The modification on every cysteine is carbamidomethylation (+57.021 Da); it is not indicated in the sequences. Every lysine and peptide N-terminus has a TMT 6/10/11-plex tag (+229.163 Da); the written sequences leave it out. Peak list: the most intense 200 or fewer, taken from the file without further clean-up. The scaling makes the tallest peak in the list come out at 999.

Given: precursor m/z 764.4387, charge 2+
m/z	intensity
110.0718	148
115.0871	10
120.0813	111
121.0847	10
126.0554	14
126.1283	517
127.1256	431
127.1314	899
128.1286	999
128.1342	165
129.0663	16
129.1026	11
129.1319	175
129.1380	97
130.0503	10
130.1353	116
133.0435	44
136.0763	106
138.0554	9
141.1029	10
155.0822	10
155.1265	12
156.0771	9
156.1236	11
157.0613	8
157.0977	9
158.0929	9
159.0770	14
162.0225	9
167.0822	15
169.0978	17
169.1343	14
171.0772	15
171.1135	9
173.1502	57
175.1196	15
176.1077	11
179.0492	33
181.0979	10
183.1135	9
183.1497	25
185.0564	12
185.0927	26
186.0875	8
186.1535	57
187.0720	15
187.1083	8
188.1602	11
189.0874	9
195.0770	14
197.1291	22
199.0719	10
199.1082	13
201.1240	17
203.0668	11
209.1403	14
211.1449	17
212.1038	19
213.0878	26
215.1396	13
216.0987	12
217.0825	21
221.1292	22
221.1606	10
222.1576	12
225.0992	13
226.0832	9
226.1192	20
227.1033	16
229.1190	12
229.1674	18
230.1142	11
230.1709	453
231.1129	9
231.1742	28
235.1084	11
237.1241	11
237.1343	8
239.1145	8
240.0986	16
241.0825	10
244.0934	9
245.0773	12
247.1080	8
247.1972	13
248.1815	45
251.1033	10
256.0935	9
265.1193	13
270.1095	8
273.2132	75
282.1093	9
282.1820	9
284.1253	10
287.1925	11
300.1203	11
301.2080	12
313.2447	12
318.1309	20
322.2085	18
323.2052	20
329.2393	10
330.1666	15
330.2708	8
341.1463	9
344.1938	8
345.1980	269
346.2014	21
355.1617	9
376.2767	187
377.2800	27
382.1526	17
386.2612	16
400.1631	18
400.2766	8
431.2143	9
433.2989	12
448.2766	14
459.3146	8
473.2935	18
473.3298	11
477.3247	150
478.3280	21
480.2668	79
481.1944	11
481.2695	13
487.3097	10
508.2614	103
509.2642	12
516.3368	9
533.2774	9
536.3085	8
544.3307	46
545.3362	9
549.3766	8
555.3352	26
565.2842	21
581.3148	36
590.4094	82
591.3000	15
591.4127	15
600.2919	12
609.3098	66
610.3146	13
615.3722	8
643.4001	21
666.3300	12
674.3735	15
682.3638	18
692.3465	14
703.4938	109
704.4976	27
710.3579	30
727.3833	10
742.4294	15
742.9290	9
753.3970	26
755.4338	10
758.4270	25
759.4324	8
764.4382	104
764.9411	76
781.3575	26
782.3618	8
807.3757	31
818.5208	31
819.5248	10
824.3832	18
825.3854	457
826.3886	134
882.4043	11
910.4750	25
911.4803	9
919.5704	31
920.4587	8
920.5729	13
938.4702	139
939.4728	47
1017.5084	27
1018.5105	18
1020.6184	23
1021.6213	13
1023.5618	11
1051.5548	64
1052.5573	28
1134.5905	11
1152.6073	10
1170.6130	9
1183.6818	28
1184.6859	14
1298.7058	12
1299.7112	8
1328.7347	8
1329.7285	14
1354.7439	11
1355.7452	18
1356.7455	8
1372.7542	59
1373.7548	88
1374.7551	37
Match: N(deam)YTTDLLTK - 99%
Modifications: deamidation on N1
Formula: C63[13C]8H116N12[15N]2O22
Precursor mass error: +2.0 ppm
Intensity explained: 75%
Backbone bonds with an ion: 8 of 8
Protein: Progranulin (Grn, P28798)
Location: 263-271
Protein's organism: Mus musculus
Observed mass: 1526.863 Da
Peak assignments:
128.1286 → tag reporter
127.1314 → tag reporter
126.1283 → tag reporter
825.3854 → b5
230.1709 → cleaved tag
127.1256 → tag reporter
345.1980 → b1
376.2767 → y1
129.1319 → tag reporter
128.1342 → tag reporter
477.3247 → y2
938.4702 → b6
826.3886 → b5 isotope
130.1353 → tag reporter
703.4938 → y4
136.0763 → immonium Y
764.4382 → parent 2+
508.2614 → b2
129.1380 → tag reporter
590.4094 → y3
480.2668 → a2
764.9411 → parent 2+ isotope
609.3098 → b3
1051.5548 → b7
939.4728 → b6 isotope
581.3148 → a3
818.5208 → y5
807.3757 → b5-H2O
919.5704 → y6
710.3579 → b4
1052.5573 → b7 isotope
1183.6818 → y8
231.1742 → cleaved tag isotope
704.4976 → y4 isotope
377.2800 → y1 isotope
910.4750 → a6
1020.6184 → y7
197.1291 → LT-H2O internal
478.3280 → y2 isotope
346.2014 → b1 isotope
217.0825 → TD internal
318.1309 → TTD internal
682.3638 → a4
201.1240 → DL-CO internal
591.4127 → y3 isotope
591.3000 → b3-H2O
330.1666 → TDL internal
692.3465 → b4-H2O
1184.6859 → y8 isotope
481.2695 → a2 isotope
610.3146 → b3 isotope
1021.6213 → y7 isotope
265.1193 → YT internal
215.1396 → LT internal
920.5729 → y6 isotope
509.2642 → b2 isotope
229.1190 → DL internal
300.1203 → TTD-H2O internal
1134.5905 → b8-H2O
481.1944 → YTTD internal
237.1241 → YT-CO internal
1023.5618 → a7
199.0719 → TD-H2O internal
1152.6073 → b8
755.4338 → parent-H2O 2+
819.5248 → y5 isotope
431.2143 → TTDL internal
911.4803 → a6 isotope
189.0874 → TD-CO internal
459.3146 → y2-H2O
247.1080 → YT-H2O internal
920.4587 → b6-H2O

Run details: The sample under study is from Mus musculus. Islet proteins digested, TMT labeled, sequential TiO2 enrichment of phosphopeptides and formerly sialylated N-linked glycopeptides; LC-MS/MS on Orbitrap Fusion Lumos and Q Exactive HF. Sample details: strain: C57BL/6J; material: pancreatic islets.